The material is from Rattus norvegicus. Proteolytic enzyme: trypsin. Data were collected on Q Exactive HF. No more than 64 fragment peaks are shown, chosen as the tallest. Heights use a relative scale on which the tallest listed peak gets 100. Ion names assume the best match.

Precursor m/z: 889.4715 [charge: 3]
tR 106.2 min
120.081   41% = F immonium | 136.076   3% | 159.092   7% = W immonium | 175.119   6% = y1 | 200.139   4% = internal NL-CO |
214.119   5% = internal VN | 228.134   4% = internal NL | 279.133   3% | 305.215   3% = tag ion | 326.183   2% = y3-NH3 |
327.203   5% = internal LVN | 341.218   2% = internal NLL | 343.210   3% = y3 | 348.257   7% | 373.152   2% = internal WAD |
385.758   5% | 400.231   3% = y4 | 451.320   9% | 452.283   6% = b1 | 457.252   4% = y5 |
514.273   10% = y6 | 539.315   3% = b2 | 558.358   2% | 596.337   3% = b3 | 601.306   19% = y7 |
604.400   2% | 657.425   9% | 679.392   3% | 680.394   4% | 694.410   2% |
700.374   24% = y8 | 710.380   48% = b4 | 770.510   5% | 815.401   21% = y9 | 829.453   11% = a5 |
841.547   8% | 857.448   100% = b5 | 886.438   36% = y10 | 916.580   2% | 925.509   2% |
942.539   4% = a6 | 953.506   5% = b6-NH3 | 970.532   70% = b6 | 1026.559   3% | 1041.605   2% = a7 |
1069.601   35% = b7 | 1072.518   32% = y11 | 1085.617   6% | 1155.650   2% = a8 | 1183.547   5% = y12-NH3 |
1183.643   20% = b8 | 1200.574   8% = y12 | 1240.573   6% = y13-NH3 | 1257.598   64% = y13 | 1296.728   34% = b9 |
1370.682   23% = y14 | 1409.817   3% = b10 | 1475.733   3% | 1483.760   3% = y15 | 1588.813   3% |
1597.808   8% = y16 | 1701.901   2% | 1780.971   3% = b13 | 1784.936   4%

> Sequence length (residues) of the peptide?
Residue count: 23.

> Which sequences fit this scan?
(+304.21)-FSGNFLVNLLGQWADVSGGGPAR 0.99

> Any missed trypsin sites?
No missed cleavages.